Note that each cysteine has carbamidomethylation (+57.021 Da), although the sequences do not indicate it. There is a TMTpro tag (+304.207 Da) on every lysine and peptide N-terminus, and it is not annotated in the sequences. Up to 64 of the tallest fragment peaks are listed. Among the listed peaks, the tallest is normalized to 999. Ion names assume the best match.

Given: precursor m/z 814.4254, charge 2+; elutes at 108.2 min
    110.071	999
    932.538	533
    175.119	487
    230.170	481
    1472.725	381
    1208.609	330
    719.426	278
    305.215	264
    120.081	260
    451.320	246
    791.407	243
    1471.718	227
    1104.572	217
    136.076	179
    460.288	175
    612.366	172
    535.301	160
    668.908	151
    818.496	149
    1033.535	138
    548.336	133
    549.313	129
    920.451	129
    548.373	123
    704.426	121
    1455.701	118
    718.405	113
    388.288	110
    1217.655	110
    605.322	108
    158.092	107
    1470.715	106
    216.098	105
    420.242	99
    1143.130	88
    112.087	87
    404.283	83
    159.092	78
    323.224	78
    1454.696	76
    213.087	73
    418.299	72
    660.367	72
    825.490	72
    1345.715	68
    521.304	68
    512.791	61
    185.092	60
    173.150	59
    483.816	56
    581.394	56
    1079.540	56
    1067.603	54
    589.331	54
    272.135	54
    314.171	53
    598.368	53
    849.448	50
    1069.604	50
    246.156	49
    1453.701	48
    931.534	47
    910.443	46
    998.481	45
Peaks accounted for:
m/z 112.087: immonium R-NH3
m/z 120.081: immonium F
m/z 158.092: y1-NH3
m/z 175.119: y1
m/z 272.135: y2-NH3
m/z 305.215: tag ion
m/z 420.242: b1
m/z 549.313: y4
m/z 605.322: b3
m/z 718.405: b4
m/z 849.448: b5
m/z 910.443: y7
m/z 1079.540: b7
m/z 1208.609: y10
Best candidate: DGQLMTELFNR
P(correct): 99%
Formula: C64[13C]7H115N17[15N]2O22S; Matched intensity: 23%; Backbone bonds with an ion: 6 of 10; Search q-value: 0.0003; From protein: Threonine synthase-like 1 (THNSL1, Q8IYQ7); Neutral mass: 1626.836 Da; Stretches of unproven order: G2-Q3, T6-E7, L8-N10
Probably co-isolated: KTQEQLALEMAELTAR (3+), giving y2 246.156, y4 460.288, y5 589.331, y6 660.367, y7 791.407, y8 920.451, y9 1033.535, y10 1104.572, y11 1217.655, y12 1345.715

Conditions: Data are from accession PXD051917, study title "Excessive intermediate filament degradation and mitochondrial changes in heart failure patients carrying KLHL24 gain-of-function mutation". Taxonomy: Homo sapiens. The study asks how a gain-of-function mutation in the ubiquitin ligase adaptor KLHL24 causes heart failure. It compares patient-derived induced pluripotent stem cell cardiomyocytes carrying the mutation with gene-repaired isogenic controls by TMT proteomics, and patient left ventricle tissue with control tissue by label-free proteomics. Proteolysis: trypsin. Mass spectrometer Orbitrap Exploris 480, fragmentation HCD.